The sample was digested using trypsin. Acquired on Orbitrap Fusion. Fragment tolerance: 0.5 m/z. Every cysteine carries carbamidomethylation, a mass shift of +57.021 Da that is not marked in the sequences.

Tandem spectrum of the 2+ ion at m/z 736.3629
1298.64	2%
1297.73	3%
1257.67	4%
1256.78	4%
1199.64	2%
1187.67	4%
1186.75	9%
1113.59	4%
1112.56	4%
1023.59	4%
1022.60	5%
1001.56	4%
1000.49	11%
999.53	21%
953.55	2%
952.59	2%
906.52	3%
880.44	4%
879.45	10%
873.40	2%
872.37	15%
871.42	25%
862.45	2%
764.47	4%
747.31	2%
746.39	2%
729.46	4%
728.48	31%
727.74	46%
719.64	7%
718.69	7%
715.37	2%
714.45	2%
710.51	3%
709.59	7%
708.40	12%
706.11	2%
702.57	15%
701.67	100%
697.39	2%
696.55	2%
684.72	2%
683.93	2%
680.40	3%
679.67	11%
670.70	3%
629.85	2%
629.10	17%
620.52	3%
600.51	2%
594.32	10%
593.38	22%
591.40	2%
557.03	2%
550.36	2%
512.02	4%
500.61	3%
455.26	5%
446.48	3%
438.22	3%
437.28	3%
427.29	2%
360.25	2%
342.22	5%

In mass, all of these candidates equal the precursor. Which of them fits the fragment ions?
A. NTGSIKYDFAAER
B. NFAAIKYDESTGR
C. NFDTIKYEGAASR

A, peptide NTGSIKYDFAAER.

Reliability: 0.99
Peak assignments: 342.22 [b4-H2O], 360.25 [b4], 455.26 [b5-H2O], 557.03 [y9²⁺], 593.38 [y5], 594.32 [y5 13C], 629.10 [y11²⁺], 679.67 [y12²⁺], 708.40 [y6], 709.59 [y6 13C], 727.74 [precursor-H2O²⁺], 764.47 [b7], 862.45 [b8-NH3], 871.42 [y7], 872.37 [y7 13C], 879.45 [b8], 880.44 [b8 13C], 999.53 [y8], 1000.49 [y8 13C], 1112.56 [y9], 1256.78 [y11], 1257.67 [y11 13C], 1297.73 [b12], 1298.64 [b12 13C]